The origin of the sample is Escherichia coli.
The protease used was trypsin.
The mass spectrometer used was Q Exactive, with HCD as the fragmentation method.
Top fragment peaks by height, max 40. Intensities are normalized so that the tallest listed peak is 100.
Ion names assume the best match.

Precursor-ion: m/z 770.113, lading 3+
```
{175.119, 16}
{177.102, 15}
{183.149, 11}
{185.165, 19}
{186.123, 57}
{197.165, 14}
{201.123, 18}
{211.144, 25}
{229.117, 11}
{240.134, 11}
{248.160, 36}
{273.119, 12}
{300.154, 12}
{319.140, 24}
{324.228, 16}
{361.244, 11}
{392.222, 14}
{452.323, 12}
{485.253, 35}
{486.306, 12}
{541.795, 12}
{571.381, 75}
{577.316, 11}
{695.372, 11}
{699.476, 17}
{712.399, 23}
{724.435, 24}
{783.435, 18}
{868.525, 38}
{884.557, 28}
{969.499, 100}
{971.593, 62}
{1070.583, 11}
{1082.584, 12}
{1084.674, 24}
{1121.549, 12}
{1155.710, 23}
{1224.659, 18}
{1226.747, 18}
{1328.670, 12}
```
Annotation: 183.15 [int. PL-CO] | 186.12 [b1] | 201.12 [int. IS] | 211.14 [int. PL] | 229.12 [int. LD] | 248.16 [y2] | 273.12 [int. SGQ] | 300.15 [int. ADL] | 324.23 [int. PLI] | 361.24 [y3] | 392.22 [b7^2] | 452.32 [int. KPLI] | 485.25 [b9^2] | 541.80 [b10^2] | 571.38 [y5] | 577.32 [b11^2] | 695.37 [b6-NH3] | 699.48 [y6] | 712.40 [b6] | 783.44 [b7] | 884.56 [y8] | 969.50 [b9] | 971.59 [y9] | 1082.58 [b10] | 1084.67 [y10] | 1155.71 [y11] | 1224.66 [b12] | 1226.75 [y12]
Peptide: [Carbamidomethyl]-KLLDNAAADLAAISGQKPLITK - favoured / K[Carbamidomethyl]LLDNAAADLAAISGQKPLITK - outside chance
These differ only in where the modification sits.
Source protein: Large ribosomal subunit protein uL5 (rplE, P62401)
Protein positions: 48-69